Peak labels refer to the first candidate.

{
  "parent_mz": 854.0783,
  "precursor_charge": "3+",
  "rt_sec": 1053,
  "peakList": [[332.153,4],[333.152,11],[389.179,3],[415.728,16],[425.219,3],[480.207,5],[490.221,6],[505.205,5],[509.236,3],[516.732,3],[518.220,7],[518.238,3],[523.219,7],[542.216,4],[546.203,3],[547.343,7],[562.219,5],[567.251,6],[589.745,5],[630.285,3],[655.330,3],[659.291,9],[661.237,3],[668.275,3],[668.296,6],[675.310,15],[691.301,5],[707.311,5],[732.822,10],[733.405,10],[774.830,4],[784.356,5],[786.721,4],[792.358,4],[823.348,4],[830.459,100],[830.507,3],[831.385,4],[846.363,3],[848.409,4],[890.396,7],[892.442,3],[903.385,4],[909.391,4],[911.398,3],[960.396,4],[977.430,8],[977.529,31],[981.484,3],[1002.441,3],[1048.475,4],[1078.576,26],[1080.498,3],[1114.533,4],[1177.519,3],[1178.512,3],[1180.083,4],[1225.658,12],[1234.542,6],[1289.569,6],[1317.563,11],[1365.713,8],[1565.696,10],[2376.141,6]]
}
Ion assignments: 333.152 = b3 | 415.728 = y8++ | 505.205 = b5 | 547.343 = y5 | 562.219 = b6 | 655.330 = y12-NH3++ | 675.310 = b7 | 733.405 = y7 | 830.459 = y8 | 848.409 = p-NH3+++ | 890.396 = b9 | 960.396 = b10-NH3 | 977.430 = b10 | 977.529 = y9 | 1048.475 = b11 | 1078.576 = y10 | 1114.533 = y22++ | 1177.519 = b12 | 1225.658 = y11 | 1234.542 = b13 | 1317.563 = b14-H2O | 1365.713 = y13-H2O | 1565.696 = b16-H2O
What it could be:
1. NAFGDGLSQSAEGTFTFPADVTTVK (0.99)
Formula: C113H170N28O40
Calculated monoisotopic mass: 2559.2129 Da

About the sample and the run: Digestion: trypsin. How were the spectra acquired? On timsTOF Pro, using CID.